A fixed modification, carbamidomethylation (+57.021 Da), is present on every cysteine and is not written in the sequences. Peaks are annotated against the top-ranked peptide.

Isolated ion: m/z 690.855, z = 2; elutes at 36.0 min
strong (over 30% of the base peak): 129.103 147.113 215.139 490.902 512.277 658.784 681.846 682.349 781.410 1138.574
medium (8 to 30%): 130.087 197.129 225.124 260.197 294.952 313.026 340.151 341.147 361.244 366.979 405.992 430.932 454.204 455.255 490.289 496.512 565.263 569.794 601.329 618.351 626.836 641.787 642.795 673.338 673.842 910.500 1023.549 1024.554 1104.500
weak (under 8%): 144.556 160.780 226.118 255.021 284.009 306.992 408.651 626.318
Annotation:
y1+ +K: 147.113
y2+ +L: 260.197
y3+ +T: 361.244
y4+ +E: 490.289
y5+ +Q: 618.351
y6+ +Y: 781.410
y7++ +K: 455.255
y8+ +N: 1023.549
y8++: 512.277
y9+ +D: 1138.574
y9++: 569.794
y1-H2O+: 129.103
y1-NH3+: 130.087
b2-H2O+: 225.124
b3-H2O+: 340.151
a2+: 215.139
precursor-H2O++: 681.846
precursor-NH3++: 682.349
y8+ isotope: 1024.554
Rank 1: ELDNKYQETLK
Match confidence: near certain, 99%
Modifications: none | Share of listed intensity explained: 66% | Backbone bonds with an ion: 9 of 10 | Protein: Inhibitor of growth protein 2 (ING2, Q9H160) | Protein positions: 51-61 | Taxon: Homo sapiens | Measured neutral mass: 1379.695 Da

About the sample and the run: Organism(s): Homo sapiens. Enzyme used for proteolysis: trypsin. Precursors were fragmented using HCD.